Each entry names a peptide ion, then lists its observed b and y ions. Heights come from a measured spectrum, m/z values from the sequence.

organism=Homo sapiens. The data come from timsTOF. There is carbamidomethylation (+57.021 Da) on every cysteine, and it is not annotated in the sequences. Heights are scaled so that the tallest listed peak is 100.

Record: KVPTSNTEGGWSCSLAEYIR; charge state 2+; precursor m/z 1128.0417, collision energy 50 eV
580.309/59 <y(4)>,
627.346/54 <b(6)>,
651.346/11 <y(5)>,
728.394/100 <b(7)>,
851.462/39 <y(7)>,
857.436/26 <b(8)>,
1098.525/58 <y(9)>

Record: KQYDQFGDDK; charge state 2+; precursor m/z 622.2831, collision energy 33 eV
420.224/36 <b(3)>,
434.188/68 <y(4)>,
535.251/70 <b(4)>,
581.257/33 <y(5)>,
663.310/33 <b(5)>,
709.315/56 <y(6)>,
824.342/29 <y(7)>,
867.400/62 <b(7)>,
982.427/52 <b(8)>,
987.405/34 <y(8)>,
1097.453/7 <b(9)>,
1115.464/100 <y(9)>

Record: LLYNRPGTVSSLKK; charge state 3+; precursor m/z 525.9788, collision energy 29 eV
227.175/10 <b(2)>,
275.208/9 <y(2)>,
388.292/15 <y(3)>,
562.356/16 <y(5)>,
593.849/15 <y(11)²⁺>,
660.383/15 <b(5)>,
661.424/8 <y(6)>,
675.380/100 <y(12)²⁺>,
731.922/11 <y(13)²⁺>,
762.472/13 <y(7)>,
916.546/7 <y(9)>,
1072.647/12 <y(10)>,
1188.637/4 <b(11)>,
1301.721/5 <b(12)>

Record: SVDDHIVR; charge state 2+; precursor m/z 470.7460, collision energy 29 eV
274.187/38 <y(2)>,
302.135/44 <b(3)>,
387.271/34 <y(3)>,
417.162/33 <b(4)>,
524.330/41 <y(4)>,
554.221/45 <b(5)>,
639.357/100 <y(5)>,
667.305/4 <b(6)>,
754.384/87 <y(6)>,
766.373/19 <b(7)>,
853.453/17 <y(7)>

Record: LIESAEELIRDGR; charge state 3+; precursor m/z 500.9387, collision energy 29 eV
227.175/67 <b(2)>,
232.140/49 <y(2)>,
347.167/67 <y(3)>,
443.250/66 <b(4)>,
494.265/57 <y(8)²⁺>,
529.783/49 <y(9)²⁺>,
616.353/46 <y(5)>,
635.338/80 <b(11)²⁺>,
637.820/100 <y(11)²⁺>,
694.362/54 <y(12)²⁺>,
858.479/7 <y(7)>,
885.456/45 <b(8)>,
1058.559/65 <y(9)>

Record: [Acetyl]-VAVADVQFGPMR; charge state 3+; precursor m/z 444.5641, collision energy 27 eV
304.155/28 <y(5)²⁺>,
312.192/21 <b(3)>,
383.229/22 <b(4)>,
403.212/36 <y(3)>,
417.718/36 <y(7)²⁺>,
460.234/24 <y(4)>,
475.232/20 <y(8)²⁺>,
498.256/100 <b(5)>,
607.302/100 <y(5)>,
725.383/13 <b(7)>,
834.429/17 <y(7)>,
949.456/15 <y(8)>

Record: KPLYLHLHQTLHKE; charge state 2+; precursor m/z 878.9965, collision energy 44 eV
276.155/54 <y(2)>,
413.214/98 <y(3)>,
502.302/95 <b(4)>,
526.298/10 <y(4)>,
615.386/100 <b(5)>,
865.529/90 <b(7)>,
892.464/31 <y(7)>,
1002.588/53 <b(8)>,
1005.548/43 <y(8)>,
1142.607/12 <y(9)>